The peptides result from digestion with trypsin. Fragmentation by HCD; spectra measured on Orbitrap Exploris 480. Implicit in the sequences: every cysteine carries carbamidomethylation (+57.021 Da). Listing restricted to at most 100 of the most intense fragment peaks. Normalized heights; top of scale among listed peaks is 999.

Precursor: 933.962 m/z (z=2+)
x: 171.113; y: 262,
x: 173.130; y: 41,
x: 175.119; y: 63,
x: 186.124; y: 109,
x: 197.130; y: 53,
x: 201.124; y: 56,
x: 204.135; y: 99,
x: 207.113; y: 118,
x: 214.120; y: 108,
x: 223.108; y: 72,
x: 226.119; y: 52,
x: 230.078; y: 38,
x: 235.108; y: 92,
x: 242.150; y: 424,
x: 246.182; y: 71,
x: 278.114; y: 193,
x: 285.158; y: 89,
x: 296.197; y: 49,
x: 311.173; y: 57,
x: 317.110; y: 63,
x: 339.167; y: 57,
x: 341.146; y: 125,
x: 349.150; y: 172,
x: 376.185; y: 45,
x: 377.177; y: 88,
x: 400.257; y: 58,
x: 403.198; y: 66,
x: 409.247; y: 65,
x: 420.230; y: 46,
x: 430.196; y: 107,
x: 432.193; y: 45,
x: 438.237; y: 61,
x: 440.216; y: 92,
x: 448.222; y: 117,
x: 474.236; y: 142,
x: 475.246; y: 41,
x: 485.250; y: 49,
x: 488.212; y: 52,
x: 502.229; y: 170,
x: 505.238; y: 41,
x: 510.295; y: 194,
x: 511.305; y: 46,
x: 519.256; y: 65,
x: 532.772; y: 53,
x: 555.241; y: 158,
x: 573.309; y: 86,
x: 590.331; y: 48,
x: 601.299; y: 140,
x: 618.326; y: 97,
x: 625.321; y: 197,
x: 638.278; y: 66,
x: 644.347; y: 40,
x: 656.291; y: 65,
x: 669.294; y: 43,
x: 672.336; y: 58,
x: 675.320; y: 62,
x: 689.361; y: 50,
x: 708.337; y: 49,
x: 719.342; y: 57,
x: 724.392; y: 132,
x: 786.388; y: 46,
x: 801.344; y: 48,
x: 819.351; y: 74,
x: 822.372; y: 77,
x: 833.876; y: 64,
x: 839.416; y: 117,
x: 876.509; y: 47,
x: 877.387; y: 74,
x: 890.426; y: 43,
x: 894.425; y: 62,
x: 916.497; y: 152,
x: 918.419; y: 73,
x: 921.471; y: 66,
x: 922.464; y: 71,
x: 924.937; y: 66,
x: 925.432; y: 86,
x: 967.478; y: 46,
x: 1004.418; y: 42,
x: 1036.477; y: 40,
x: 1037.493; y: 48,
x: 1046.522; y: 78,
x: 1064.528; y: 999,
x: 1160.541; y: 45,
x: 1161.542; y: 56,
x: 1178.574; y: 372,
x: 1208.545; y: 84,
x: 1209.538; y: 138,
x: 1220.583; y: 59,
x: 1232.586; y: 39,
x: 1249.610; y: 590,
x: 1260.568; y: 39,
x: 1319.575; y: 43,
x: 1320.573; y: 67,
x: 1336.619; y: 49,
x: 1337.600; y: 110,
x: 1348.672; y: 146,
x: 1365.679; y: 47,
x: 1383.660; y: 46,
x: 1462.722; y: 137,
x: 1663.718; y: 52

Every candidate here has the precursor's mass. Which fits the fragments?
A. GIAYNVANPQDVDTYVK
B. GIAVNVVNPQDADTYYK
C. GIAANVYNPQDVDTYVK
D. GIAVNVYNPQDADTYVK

A. Per candidate, the matched b and y ions number 18 for A, 3 for B, 13 for C and 7 for D.

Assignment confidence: 0.90
Annotation: [(246.18, "y2"), (409.25, "y3"), (510.30, "y4"), (625.32, "y5"), (724.39, "y6"), (839.42, "y7"), (967.48, "y8"), (1064.53, "y9"), (532.77, "y9++"), (1178.57, "y10"), (1249.61, "y11"), (1348.67, "y12"), (1462.72, "y13"), (171.11, "b2"), (242.15, "b3"), (519.26, "b5"), (618.33, "b6"), (689.36, "b7"), (1046.52, "y9-H2O"), (1161.54, "y10-NH3"), (1232.59, "y11-NH3"), (502.23, "b5-NH3"), (601.30, "b6-NH3"), (672.34, "b7-NH3"), (786.39, "b8-NH3"), (590.33, "a6"), (186.12, "internal NV-CO"), (207.11, "internal AY-CO"), (214.12, "internal NV"), (226.12, "internal PQ"), (235.11, "internal AY"), (278.11, "internal YN"), (285.16, "internal NVA"), (341.15, "internal PQD"), (349.15, "internal AYN"), (440.22, "internal PQDV"), (448.22, "internal AYNV"), (555.24, "internal PQDVD"), (656.29, "internal PQDVDT")]